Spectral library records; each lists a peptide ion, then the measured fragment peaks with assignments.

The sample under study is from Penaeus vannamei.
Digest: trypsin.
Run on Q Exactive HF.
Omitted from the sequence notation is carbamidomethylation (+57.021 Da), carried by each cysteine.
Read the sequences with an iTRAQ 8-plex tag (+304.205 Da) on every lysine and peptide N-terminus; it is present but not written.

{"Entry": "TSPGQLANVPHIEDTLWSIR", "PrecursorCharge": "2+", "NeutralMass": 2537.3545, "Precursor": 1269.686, "mz": [110.412,143.100,145.100,145.111,163.110,164.892,166.705,175.119,201.183,207.866,219.192,235.120,283.139,288.203,291.520,301.415,305.209,362.229,375.234,388.246,405.268,406.257,418.293,457.269,465.293,475.277,493.288,600.345,747.435,775.436,873.433,888.503,890.472,959.536,1019.526,1020.499,1024.024,1038.569,1073.583,1145.651,1172.648,1173.637,1261.155,1271.575,1366.705,1368.705,1650.841,1651.831,1711.834,1764.948,2046.057,2047.062,2234.155,2235.120,2236.157], "i": [0.07,0.21,0.30,0.10,0.12,0.08,0.07,0.46,0.33,0.08,0.16,0.13,0.18,0.11,0.07,0.24,0.13,0.19,0.18,0.41,0.07,0.28,0.15,0.16,0.17,0.29,0.57,0.13,0.11,1.00,0.09,0.09,0.14,0.12,0.16,0.11,0.08,0.09,0.27,0.08,0.32,0.14,0.10,0.40,0.86,0.26,0.10,0.16,0.08,0.10,0.11,0.21,0.15,0.14,0.10], "ann": ["","","","","","","","y1+","","","","internal PH","internal PGQ","y2+","","","cleaved tag","","y3+","","","b1+","","","a2+","b2-H2O+","b2+","","","b5+","y7-NH3+","b6+","y7+","b7+","y8+","","","","b8+","","b9+","b19-H2O++","parent-NH3++","","y11+","","y14+","y14+ 13C","","","y18+","y18+ 13C","b18-NH3+","",""]}
Probability: 99%

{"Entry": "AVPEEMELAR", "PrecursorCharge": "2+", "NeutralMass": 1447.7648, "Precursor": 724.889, "mz": [110.071,128.062,136.075,139.086,141.093,143.101,145.099,145.110,147.110,156.076,157.097,158.081,158.093,159.104,160.088,160.115,161.110,162.094,163.097,163.111,170.117,172.107,172.124,174.131,175.119,188.110,201.182,203.183,205.190,219.193,221.194,223.200,227.102,229.134,253.078,304.227,305.208,317.171,321.202,323.217,348.254,356.145,359.239,376.247,392.243,404.274,447.320,451.316,475.316,590.321,616.230,619.322,621.314,748.365,974.459,1073.527,1144.570,1147.594,1230.590,1288.645,1289.675,1304.682,1306.669,1307.697], "i": [0.22,0.13,0.13,0.05,0.09,0.15,0.19,0.10,0.09,0.07,0.05,0.14,0.06,0.11,0.51,0.06,0.09,0.06,0.08,0.15,0.18,0.62,0.36,0.37,0.53,0.05,0.54,0.16,0.08,0.32,0.13,0.08,0.05,0.06,0.23,0.07,0.17,0.24,0.36,0.14,0.07,0.11,0.11,1.00,0.08,0.12,0.14,0.09,0.45,0.07,0.06,0.12,0.07,0.09,0.61,0.20,0.48,0.05,0.11,0.07,0.05,0.07,0.14,0.08], "ann": ["","","","","","","","","","","","","y1-NH3+","","","","","","","","","","","","y1+","","","","","","","","","","","","","","","","a1+","internal PEE","y3+","b1+","","","a2+","","b2+","","internal PEEME","y5+","","y6+","y8+","y9+","","","","","","","",""]}
Probability: 99%

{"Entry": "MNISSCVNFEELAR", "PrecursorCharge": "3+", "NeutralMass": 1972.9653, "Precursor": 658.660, "mz": [104.053,110.072,130.065,133.043,136.076,141.093,143.101,145.099,147.110,156.076,157.097,158.080,159.092,160.088,163.111,169.097,175.119,201.123,201.182,203.184,219.192,221.194,225.196,228.134,229.116,230.113,243.134,253.079,253.191,305.208,323.218,351.202,359.240,365.198,375.708,418.292,422.221,436.252,451.314,464.766,478.763,488.283,514.301,528.297,536.807,550.294,578.301,592.333,617.326,618.374,663.378,678.380,682.878,683.386,725.369,764.393,786.461,822.464,861.414,878.438,903.549,935.550,977.504,989.473], "i": [0.07,0.37,0.06,0.12,0.22,0.12,0.07,0.12,0.12,0.06,0.06,0.07,0.13,0.09,0.07,0.07,0.21,0.08,0.18,0.15,0.19,0.13,0.06,0.06,0.08,0.22,0.11,0.15,0.06,0.15,0.07,0.16,0.07,0.23,0.08,0.14,1.00,0.15,0.27,0.17,0.39,0.10,0.07,0.06,0.07,0.40,0.08,0.06,0.12,0.06,0.15,0.07,0.06,0.06,0.10,0.13,0.07,0.09,0.06,0.21,0.07,0.09,0.07,0.12], "ann": ["imm. M","","","imm. C(cam)","","","","","","","","","","","","","y1+","","","","","","","","","","","","","","","","y3+","","","","","b1+","","","","y4+","","","","b2+","","","y5+","","b3+","","","","","y6+","","","y7-NH3+","y7+","","","y8+",""]}
Probability: 99%

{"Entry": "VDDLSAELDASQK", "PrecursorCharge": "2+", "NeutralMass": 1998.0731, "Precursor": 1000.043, "mz": [110.071,136.076,141.093,143.101,143.110,145.099,145.110,147.110,149.116,156.076,157.097,158.081,159.103,160.088,161.110,163.097,163.111,175.119,188.111,201.182,203.183,205.191,219.192,219.886,221.194,251.143,253.078,304.223,305.208,323.216,344.163,376.239,376.285,404.278,418.292,440.275,451.316,468.269,519.308,539.306,562.347,579.368,604.352,634.334,666.411,737.442,747.421,748.413,816.436,834.459,852.464,887.472,905.496,906.482,991.026,1034.526,1147.612,1165.630,1252.657,1262.639,1333.669,1365.749,1596.822,1694.862], "i": [0.28,0.11,0.26,0.37,0.13,0.58,0.13,0.27,0.09,0.07,0.09,0.10,0.11,0.09,0.08,0.07,0.27,0.19,0.14,1.00,0.27,0.15,0.66,0.11,0.20,0.11,0.16,0.07,0.47,0.12,0.07,0.21,0.09,0.66,0.13,0.10,0.55,0.34,0.51,0.16,0.09,0.07,0.10,0.72,0.15,0.34,0.30,0.09,0.09,0.16,0.13,0.08,0.15,0.08,0.08,0.30,0.15,0.10,0.10,0.28,0.08,0.09,0.07,0.22], "ann": ["","","","","","","","","","","","","","","","","","","","","","","","","","","","","","","","","a1+","b1+","","","y1+","","b2+","","y2-NH3+","y2+","","b3+","y3+","y4+","b4+","","b5-H2O+","b5+","y5+","b6-H2O+","b6+","","parent-H2O++","b7+","b8+","y8+","y9+","b9+","b10+","y10+","",""]}
Probability: 99%